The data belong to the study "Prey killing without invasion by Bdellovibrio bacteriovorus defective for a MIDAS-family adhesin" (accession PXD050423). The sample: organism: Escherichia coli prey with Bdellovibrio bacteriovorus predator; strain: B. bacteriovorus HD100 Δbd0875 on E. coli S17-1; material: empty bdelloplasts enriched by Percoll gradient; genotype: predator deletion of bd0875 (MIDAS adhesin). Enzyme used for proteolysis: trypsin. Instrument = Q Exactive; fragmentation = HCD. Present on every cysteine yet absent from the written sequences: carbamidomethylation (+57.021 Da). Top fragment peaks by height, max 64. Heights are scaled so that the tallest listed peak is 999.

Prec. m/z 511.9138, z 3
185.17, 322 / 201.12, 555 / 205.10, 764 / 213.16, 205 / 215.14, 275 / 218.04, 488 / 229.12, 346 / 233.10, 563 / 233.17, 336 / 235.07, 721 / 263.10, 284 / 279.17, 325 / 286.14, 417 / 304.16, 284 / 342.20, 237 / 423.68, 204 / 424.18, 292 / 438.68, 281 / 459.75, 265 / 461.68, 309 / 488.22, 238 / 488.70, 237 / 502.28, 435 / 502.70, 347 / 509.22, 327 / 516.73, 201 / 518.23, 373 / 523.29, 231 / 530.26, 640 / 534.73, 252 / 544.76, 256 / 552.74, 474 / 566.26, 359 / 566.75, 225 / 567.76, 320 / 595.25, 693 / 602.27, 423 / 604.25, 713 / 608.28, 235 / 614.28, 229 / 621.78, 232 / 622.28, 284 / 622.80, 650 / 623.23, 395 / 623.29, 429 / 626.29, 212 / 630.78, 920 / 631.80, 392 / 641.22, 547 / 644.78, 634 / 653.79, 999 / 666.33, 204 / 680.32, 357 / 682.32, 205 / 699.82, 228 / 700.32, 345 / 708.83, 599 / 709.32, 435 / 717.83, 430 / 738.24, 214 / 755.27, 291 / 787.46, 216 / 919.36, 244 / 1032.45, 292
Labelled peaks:
- 523.29: y5
- 631.80: y11++
- 717.83: y13++
- 919.36: y8-H2O
- 1032.45: y9-H2O
- 516.73: y9-H2O++
- 566.26: y10-H2O++
- 566.75: y10-NH3++
- 622.80: y11-H2O++
- 623.29: y11-NH3++
- 680.32: y12-H2O++
- 708.83: y13-H2O++
- 709.32: y13-NH3++
Call: VGDIVIFNDGYGVK with a calcium ion in place of two protons (+37.947 Da); the site is not settled
Conf.: 30%
Alternative assignments: none